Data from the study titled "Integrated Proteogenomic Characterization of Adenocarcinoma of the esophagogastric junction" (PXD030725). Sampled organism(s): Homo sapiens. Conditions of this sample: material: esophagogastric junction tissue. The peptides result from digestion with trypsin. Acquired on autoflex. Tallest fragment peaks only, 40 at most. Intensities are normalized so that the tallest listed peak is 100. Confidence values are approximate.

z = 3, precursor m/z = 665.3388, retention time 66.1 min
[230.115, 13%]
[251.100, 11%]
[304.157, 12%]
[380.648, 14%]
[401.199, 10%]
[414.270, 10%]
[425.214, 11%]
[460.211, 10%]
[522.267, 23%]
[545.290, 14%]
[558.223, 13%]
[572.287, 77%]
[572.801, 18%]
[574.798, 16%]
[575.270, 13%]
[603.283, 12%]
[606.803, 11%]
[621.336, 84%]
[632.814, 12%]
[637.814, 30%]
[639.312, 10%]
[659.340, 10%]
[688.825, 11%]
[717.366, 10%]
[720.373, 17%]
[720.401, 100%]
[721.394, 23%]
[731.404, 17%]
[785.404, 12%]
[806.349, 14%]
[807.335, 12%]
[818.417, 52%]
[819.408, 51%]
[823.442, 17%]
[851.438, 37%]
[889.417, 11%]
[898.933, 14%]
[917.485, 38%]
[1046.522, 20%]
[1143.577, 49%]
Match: GHEVVVVMPEVSWQLER
How sure: high
Theoretical neutral mass: 1993.0091 Da | Precursor error: -7.3 ppm | Matched intensity: 60% | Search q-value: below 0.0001 | Source protein: UDP-glucuronosyltransferase 1A10 (UGT1A10, Q9HAW8) | Location: 52-68 | Organism: Homo sapiens
Ions assigned: 720.401 b7; 621.336 b6; 572.287 y9(2+); 818.417 y6; 1143.577 y9; 917.485 y7; 851.438 b8; 637.814 y10(2+); 522.267 b5; 1046.522 y8; 823.442 a8; 304.157 y2; 659.340 p-H2O(3+); 401.199 y6-NH3(2+)